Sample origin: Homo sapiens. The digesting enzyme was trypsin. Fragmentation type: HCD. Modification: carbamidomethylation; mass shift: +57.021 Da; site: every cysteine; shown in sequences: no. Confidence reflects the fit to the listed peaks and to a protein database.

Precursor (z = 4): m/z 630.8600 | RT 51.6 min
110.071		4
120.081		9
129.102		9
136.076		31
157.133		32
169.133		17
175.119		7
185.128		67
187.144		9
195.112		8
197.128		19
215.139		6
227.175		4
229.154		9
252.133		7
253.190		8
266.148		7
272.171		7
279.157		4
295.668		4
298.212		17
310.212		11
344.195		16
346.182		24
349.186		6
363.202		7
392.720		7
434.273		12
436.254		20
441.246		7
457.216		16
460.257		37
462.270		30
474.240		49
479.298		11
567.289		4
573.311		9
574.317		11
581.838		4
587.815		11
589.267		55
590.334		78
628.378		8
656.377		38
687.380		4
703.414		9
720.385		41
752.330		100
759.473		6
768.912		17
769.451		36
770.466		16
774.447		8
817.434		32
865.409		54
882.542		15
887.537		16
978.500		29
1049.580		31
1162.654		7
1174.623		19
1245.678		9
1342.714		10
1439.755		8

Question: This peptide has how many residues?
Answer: The peptide has 25 residues.

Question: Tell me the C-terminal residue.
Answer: Arginine (R)

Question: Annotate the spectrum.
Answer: [(175.119, "y1 +R"), (346.182, "y4 +GGG"), (474.240, "y5 +Q"), (589.267, "y6 +D"), (752.330, "y7 +Y"), (865.409, "y8 +L"), (978.500, "y9 +L"), (1174.623, "y11 +PV"), (587.815, "y11 2+"), (1342.714, "y13 +PA"), (1439.755, "y14 +P"), (720.385, "y14 2+"), (768.912, "y15 2+ +P"), (817.434, "y16 2+ +P"), (185.128, "b2 +AL"), (298.212, "b3 +L"), (759.473, "b8"), (887.537, "b9 +Q"), (457.216, "y5-NH3"), (434.273, "b5-H2O"), (628.378, "b7-H2O"), (157.133, "a2"), (169.133, "int(PV-CO)"), (195.112, "int(PP)"), (197.128, "int(PV)"), (227.175, "int(LL)"), (252.133, "int(PGP)"), (266.148, "int(PPA)"), (310.212, "int(PVL)"), (349.186, "int(PGPP)"), (363.202, "int(PPPA)"), (436.254, "int(PPLQ)"), (460.257, "int(PPPPA)"), (462.270, "int(PGPPL)"), (136.076, "Imm-Y")]

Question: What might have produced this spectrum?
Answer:
#1 ALLPGPPLQPPPPAPVLLYDQGGGR (prob. 0.90)

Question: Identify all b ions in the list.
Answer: b2, b3, b8 and b9.

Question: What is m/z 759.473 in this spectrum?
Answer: The signal at m/z 759.473 corresponds to b8, namely the first 8 residues (ALLPGPPL), charge 1+.